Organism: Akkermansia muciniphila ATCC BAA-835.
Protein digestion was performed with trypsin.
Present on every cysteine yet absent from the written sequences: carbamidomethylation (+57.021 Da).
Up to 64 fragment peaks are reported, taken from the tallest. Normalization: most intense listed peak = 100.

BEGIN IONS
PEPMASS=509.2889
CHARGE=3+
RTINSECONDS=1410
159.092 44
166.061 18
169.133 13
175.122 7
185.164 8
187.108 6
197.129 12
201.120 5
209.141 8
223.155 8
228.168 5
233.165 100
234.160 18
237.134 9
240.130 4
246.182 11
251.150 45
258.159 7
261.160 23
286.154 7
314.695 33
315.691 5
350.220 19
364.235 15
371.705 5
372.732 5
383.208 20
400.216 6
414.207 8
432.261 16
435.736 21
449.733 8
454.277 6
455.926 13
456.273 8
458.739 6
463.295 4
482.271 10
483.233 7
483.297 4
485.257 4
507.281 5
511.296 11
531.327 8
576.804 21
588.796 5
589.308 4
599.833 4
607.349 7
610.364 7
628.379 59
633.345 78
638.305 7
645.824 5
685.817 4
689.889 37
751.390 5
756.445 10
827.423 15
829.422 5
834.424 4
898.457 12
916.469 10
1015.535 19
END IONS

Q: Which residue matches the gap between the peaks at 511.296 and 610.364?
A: The distance between the peaks is 99.068, which fits the residue mass of valine (V), 99.068.

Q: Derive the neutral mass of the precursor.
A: It comes to 1524.845 Da, via (m/z − 1.00728) × 3.

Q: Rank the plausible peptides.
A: FLIHVCGAPVWVK (confidence 0.90)

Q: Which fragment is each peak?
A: {"159.092": "immonium W", "169.133": "internal-PV-28", "197.129": "internal-PV", "209.141": "internal-HV-28", "223.155": "internal-IH-28", "233.165": "a(2)", "237.134": "internal-HV", "246.182": "y(2)", "251.150": "internal-IH", "258.159": "internal-VW-28", "261.160": "b(2)", "286.154": "internal-VW", "314.695": "y(5)^2+", "350.220": "y(6)^2+", "364.235": "internal-LIH", "383.208": "internal-PVW", "414.207": "b(7)^2+", "432.261": "y(3)", "449.733": "b(8)^2+", "458.739": "y(8)^2+", "511.296": "b(4)", "531.327": "y(4)", "576.804": "y(10)^2+", "610.364": "b(5)", "628.379": "y(5)", "633.345": "y(11)^2+", "689.889": "y(12)^2+", "756.445": "y(7)", "827.423": "b(7)", "898.457": "b(8)", "916.469": "y(8)", "1015.535": "y(9)"}